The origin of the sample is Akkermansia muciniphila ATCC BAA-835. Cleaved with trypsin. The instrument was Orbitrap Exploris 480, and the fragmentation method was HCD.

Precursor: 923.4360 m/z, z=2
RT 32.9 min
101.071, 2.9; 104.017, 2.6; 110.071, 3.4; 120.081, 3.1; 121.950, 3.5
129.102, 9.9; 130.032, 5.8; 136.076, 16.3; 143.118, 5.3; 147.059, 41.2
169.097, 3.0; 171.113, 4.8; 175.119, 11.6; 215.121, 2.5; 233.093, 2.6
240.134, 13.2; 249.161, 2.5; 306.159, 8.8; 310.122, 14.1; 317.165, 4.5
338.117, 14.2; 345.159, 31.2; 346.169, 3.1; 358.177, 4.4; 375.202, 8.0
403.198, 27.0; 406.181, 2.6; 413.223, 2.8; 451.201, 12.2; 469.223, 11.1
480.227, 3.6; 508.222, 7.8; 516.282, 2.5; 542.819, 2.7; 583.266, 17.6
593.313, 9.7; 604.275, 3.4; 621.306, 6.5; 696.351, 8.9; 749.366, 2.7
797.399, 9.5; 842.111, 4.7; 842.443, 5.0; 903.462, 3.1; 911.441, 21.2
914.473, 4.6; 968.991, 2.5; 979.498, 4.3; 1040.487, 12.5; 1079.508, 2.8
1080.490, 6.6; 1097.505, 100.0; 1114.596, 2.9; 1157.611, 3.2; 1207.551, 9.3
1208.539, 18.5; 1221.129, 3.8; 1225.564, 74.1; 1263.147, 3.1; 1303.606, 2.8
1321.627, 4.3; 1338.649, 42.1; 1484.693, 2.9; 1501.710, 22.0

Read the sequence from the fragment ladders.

A neutral mass of 1844.857 Da follows from the precursor at m/z 923.4360 with charge 2+.

Series: y; read from: C-terminus; start: water plus a proton (19.018):
y1 175.119: +156.101 = R
y2 306.159: +131.040 = M
y3 469.223: +163.064 = Y
y4 583.266: +114.043 = N
y5 696.351: +113.085 = L/I
y6 797.399: +101.048 = T
y7 911.441: +114.042 = N
y8 1040.487: +129.046 = E
y9 1097.505: +57.018 = G
y10 1225.564: +128.059 = Q
y11 1338.649: +113.085 = L/I
y12 1501.710: +163.061 = Y
What is left from the last y ion to MH+: 344.15 = a gap that this step does not resolve

Stepping through the b ions from the N-terminus, beginning from a proton (1.007):
b2 171.113: +170.106 = a gap (could be A + V, or G + L/I, in either order)
b ion 345.159: +174.046 = a gap (could be A + C, or S + S, in either order)
b ion 508.222: +163.063 = Y
b ion 621.306: +113.084 = L/I
b ion 749.366: +128.060 = Q

These steps get as far as {170.106}{174.046}YLQGENTLNYMR, leaving the gaps open. Read L as L or I.

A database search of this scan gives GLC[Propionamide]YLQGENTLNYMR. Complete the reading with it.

GL accounts for the 170.106 gap (calc. 170.106).
C[Propionamide] accounts for the 174.046 gap (calc. 174.046).
Peptide mass: 1844.855 Da (calculated).

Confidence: probable, 90%
Assigned peaks: imm. Q = 101.071, imm. Y = 136.076, a2 = 143.118, b2 = 171.113, y1 = 175.119, y2 = 306.159, int(C[Propionamide]Y-CO) = 310.122, a3 = 317.165, int(C[Propionamide]Y) = 338.117, b3 = 345.159, int(LC[Propionamide]Y) = 451.201, y3 = 469.223, a4 = 480.227, b4 = 508.222, y4 = 583.266, a5 = 593.313, y10-H2O^2 = 604.275, b5 = 621.306, y5 = 696.351, b6 = 749.366, y6 = 797.399, y7 = 911.441, y8 = 1040.487, y9 = 1097.505, y10-H2O = 1207.551, y10-NH3 = 1208.539, y10 = 1225.564, y11-NH3 = 1321.627, y11 = 1338.649, y12-NH3 = 1484.693, y12 = 1501.710